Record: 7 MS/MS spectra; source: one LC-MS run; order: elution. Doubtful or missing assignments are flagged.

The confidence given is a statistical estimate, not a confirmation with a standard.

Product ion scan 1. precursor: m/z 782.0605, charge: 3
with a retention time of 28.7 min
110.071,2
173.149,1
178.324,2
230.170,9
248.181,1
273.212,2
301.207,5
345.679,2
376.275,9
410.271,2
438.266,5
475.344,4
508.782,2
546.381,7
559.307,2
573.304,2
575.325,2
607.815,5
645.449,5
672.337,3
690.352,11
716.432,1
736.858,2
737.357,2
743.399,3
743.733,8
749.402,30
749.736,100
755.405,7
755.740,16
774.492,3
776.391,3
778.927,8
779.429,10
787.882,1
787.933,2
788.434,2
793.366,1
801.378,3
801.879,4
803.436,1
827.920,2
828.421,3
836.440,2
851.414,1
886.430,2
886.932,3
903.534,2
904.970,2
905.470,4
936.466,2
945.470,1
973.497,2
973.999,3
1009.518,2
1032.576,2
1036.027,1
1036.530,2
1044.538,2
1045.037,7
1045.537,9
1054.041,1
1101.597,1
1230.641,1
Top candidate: [TMT6plex]-AHHDLGRES[Phospho]EEEVAVK[TMT6plex]
Confidence in the match: 99%
Modifications: a TMT 6/10/11-plex tag on the N-terminus, phosphorylation on S9 and a TMT 6/10/11-plex tag on K16
Error: -1.2 ppm
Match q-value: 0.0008
Taxon: Mus musculus
Peaks accounted for: imm H = 110.07, cleaved tag = 230.17, a1 = 273.21, b1 = 301.21, b4 2+ = 345.68, y1 = 376.28, a2 = 410.27, b2 = 438.27, y2 = 475.34, b7 2+ = 508.78, y3 = 546.38, b8 2+ = 573.30, b3 = 575.33, b9-H3PO4 2+ = 607.82, y4 = 645.45, b4-H2O = 672.34, b4 = 690.35, b11-H3PO4 2+ = 736.86, b11-H3PO4 2+ iso1 = 737.36, prec-H3PO4 3+ = 749.40, y5 = 774.49, prec-NH3 3+ = 776.39, y12-H3PO4 2+ = 778.93, y12-H3PO4 2+ iso1 = 779.43, b12-H3PO4 2+ = 801.38, b12-H3PO4 2+ iso1 = 801.88, b5 = 803.44, y12 2+ = 827.92, y12 2+ iso1 = 828.42, y13-H3PO4 2+ = 836.44, b14-H3PO4 2+ = 886.43, b14-H3PO4 2+ iso1 = 886.93, y6 = 903.53, y14-H3PO4 2+ = 904.97, y14-H3PO4 2+ iso1 = 905.47, y15-H3PO4 2+ = 973.50, y15-H3PO4 2+ iso1 = 974.00, y7 = 1032.58, y8-H3PO4 = 1101.60, y9-H3PO4 = 1230.64

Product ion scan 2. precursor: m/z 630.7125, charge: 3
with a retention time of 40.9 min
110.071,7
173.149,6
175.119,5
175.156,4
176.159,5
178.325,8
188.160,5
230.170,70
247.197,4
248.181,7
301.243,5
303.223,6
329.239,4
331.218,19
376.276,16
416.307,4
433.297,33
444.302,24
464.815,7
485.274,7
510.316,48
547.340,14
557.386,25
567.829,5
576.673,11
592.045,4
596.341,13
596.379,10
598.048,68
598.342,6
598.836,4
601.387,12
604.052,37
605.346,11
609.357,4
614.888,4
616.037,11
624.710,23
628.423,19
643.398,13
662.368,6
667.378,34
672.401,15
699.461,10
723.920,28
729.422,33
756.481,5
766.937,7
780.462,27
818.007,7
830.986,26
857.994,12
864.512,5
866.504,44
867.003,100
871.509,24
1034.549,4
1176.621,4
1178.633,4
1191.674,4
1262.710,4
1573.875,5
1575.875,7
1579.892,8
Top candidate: [TMT6plex]-TLLAAGDK[TMT6plex]DGGGK[TMT6plex]
Confidence in the match: 75%
Peaks accounted for: cleaved tag = 230.17, a1 = 303.22, b1 = 331.22, y1 = 376.28, a2 = 416.31, y2 = 433.30, b2 = 444.30, y6 2+ = 510.32, y4 = 547.34, b3 = 557.39, y7 2+ = 567.83, y8 2+ = 596.34, b8 2+ = 614.89, prec-H2O 3+ = 624.71, b4 = 628.42, y5 = 662.37, y10 2+ = 667.38, b9 2+ = 672.40, b5 = 699.46, y11 2+ = 723.92, b11 2+ = 729.42, b6 = 756.48, y12 2+ = 780.46, b7 = 871.51, y8 = 1191.67, y9 = 1262.71

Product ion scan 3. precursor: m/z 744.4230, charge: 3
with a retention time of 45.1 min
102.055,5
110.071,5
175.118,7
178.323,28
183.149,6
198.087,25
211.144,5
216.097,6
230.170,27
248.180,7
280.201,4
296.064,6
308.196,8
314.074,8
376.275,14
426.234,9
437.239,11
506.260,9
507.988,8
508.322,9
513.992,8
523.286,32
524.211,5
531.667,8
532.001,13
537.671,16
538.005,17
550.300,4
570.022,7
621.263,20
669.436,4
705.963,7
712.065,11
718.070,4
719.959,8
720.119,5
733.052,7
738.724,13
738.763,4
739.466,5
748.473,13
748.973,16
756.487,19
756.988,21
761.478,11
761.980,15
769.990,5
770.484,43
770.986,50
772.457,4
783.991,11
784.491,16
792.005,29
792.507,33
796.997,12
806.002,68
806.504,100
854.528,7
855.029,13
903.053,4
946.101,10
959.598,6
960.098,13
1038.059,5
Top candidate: [TMT6plex]-SK[TMT6plex]RPIPISTTAPPIQS[Phospho]
Confidence in the match: 90%
Modifications: a TMT 6/10/11-plex tag on the N-terminus, a TMT 6/10/11-plex tag on K2 and phosphorylation on S16
Error: -0.9 ppm
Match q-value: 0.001
Taxon: Mus musculus
Peaks accounted for: y2-H3PO4 = 216.10, cleaved tag = 230.17, y2-H2O = 296.06, int PIP = 308.20, y2 = 314.07, y4-H3PO4 = 426.23, y5-H3PO4 = 523.29, y4 = 524.21, y5 = 621.26, b8 2+ = 669.44, b9 2+ = 719.96, b10-H2O 2+ = 761.48, b10-H2O 2+ iso1 = 761.98, b10 2+ = 770.48, b10 2+ iso1 = 770.99, b11-H2O 2+ = 797.00, b11 2+ = 806.00, b11 2+ iso1 = 806.50, b12 2+ = 854.53, b12 2+ iso1 = 855.03, b13 2+ = 903.05, b14 2+ = 959.60, b14 2+ iso1 = 960.10

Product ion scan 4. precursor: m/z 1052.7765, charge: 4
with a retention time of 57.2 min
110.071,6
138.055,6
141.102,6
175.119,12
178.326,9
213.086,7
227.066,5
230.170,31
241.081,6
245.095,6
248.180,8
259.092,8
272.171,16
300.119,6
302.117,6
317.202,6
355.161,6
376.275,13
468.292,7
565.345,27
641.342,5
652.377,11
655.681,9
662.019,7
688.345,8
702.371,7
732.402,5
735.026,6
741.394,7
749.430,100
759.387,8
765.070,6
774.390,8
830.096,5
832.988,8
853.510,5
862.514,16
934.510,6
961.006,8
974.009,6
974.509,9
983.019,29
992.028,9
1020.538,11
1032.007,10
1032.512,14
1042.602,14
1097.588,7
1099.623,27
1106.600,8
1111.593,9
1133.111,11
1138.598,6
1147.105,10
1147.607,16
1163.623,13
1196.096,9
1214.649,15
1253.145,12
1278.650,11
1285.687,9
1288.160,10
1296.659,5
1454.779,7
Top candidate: [TMT6plex]-SPLRT[Phospho]SLSSLRSEHSN[Deamidated]GTVAPDSPAADGPM[Oxidation]LPSPPVPR via the M+1 peak
Confidence in the match: 90%
Modifications: a TMT 6/10/11-plex tag on the N-terminus, phosphorylation on T5, deamidation on N16 and oxidation on M30
Taxon: Mus musculus
Peaks accounted for: imm H = 110.07, y1 = 175.12, int PD = 213.09, cleaved tag = 230.17, int PM[Oxidation] = 245.10, y2 = 272.17, int PDS = 300.12, int GPM[Oxidation] = 302.12, b1 = 317.20, int PAAD = 355.16, y4 = 468.29, y5 = 565.35, y6 = 652.38, b16 3+ = 688.35, y7-NH3 = 732.40, y7 = 749.43, y15 2+ = 759.39, b6-H3PO4 = 853.51, y8 = 862.51, b16-H3PO4 2+ = 983.02, b16 2+ = 1032.01, b16 2+ iso1 = 1032.51, y10-CH4SO = 1042.60, y11-CH4SO = 1099.62, y10 = 1106.60, b19-H3PO4 2+ = 1111.59, b20-H3PO4 2+ = 1147.11, b20-H3PO4 2+ iso1 = 1147.61, y11 = 1163.62, b20 2+ = 1196.10, y12-CH4SO = 1214.65, b22-H3PO4 2+ = 1253.15, y12 = 1278.65, y13-CH4SO = 1285.69, b23-H3PO4 2+ = 1296.66

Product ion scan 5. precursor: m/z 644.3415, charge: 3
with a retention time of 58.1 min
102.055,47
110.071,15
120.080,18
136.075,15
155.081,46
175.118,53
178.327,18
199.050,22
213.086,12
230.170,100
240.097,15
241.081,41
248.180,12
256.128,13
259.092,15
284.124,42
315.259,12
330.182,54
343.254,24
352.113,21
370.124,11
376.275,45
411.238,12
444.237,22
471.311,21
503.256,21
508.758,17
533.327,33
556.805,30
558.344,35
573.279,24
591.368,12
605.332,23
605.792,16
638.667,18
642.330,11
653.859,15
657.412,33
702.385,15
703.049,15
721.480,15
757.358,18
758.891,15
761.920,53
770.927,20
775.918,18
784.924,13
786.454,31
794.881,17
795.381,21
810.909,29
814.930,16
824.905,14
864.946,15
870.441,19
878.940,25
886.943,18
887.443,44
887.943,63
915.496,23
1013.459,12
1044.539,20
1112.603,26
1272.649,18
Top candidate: [TMT6plex]-IQSVEEELDRAQER
Confidence in the match: 75%
Peaks accounted for: imm E = 102.06, y1 = 175.12, cleaved tag = 230.17, a1 = 315.26, y5 2+ = 330.18, b1 = 343.25, y7 2+ = 444.24, b2 = 471.31, y4 = 503.26, y8 2+ = 508.76, b3 = 558.34, y9 2+ = 573.28, prec-NH3 3+ = 638.67, y5-NH3 = 642.33, b4 = 657.41, y6-NH3 = 757.36, b5 = 786.45, y13 2+ = 794.88, y13 2+ iso1 = 795.38, y7-NH3 = 870.44, b13 2+ = 878.94, b6 = 915.50, b7 = 1044.54, b9 = 1272.65

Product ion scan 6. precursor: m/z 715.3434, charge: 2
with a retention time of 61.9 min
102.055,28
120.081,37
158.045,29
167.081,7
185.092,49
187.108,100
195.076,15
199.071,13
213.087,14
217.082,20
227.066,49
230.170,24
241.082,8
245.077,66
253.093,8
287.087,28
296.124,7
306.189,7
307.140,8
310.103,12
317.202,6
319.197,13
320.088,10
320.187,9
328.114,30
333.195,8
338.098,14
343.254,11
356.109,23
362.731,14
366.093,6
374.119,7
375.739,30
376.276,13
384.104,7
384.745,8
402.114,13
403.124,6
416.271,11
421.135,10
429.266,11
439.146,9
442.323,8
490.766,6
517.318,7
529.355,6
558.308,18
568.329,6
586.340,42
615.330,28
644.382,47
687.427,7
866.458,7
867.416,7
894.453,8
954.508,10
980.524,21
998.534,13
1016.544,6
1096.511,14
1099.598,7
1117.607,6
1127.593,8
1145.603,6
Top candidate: [TMT6plex]-SVTS[Phospho]PISDFPA
Confidence in the match: 98%
Modifications: a TMT 6/10/11-plex tag on the N-terminus and phosphorylation on S4
Error: -1.3 ppm
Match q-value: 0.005
Taxon: Mus musculus
Peaks accounted for: imm F = 120.08, y2 = 187.11, cleaved tag = 230.17, b1 = 317.20, b2 = 416.27, b3 = 517.32, b4-H3PO4 = 586.34, a6 = 866.46, b6 = 894.45, b8-H3PO4 = 998.53, b8 = 1096.51, b9-H3PO4 = 1145.60

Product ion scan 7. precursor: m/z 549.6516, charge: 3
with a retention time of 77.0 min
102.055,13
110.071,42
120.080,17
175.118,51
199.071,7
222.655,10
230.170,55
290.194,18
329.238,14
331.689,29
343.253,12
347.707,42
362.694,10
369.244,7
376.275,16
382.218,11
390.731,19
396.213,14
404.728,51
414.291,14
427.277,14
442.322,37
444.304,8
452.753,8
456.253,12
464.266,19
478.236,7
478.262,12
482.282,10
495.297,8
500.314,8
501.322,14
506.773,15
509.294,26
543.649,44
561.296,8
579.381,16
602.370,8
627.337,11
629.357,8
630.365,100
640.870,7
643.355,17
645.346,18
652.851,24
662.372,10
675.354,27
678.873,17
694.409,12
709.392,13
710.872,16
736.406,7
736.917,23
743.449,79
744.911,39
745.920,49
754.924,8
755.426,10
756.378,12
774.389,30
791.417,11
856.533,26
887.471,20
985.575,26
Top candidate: [TMT6plex]-LASELLEW[Dioxidation]IRR
Confidence in the match: 90%
Modifications: a TMT 6/10/11-plex tag on the N-terminus and dioxidation on W8
Error: -1.5 ppm
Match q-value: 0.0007
Peaks accounted for: imm E = 102.06, y1 = 175.12, y3 2+ = 222.66, cleaved tag = 230.17, y4 2+ = 331.69, b1 = 343.25, y5 2+ = 396.21, b2 = 414.29, y3-NH3 = 427.28, y3 = 444.30, y6 2+ = 452.75, b3 = 501.32, y7 2+ = 509.29, prec-H2O 3+ = 543.65, a4 = 602.37, b4 = 630.37, y4-NH3 = 645.35, y10 2+ = 652.85, y4 = 662.37, b10 2+ = 736.92, b5 = 743.45, y5-NH3 = 774.39, y5 = 791.42, b6 = 856.53, y6-NH3 = 887.47, b7 = 985.58

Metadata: This one is from Mus musculus. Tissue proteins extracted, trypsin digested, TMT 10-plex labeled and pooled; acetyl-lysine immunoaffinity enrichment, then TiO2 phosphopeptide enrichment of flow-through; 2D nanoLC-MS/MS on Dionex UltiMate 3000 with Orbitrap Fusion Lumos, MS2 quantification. Sample details: strain: C57BL/6J; material: quadriceps muscle; extract: TiO2 phosphopeptide enrichment (acetyl-lysine flow-through); sex: female; mixed groups: young, aged, aged + Corylin, pooled reference. The protease used was trypsin. Acquired on Orbitrap Fusion Lumos.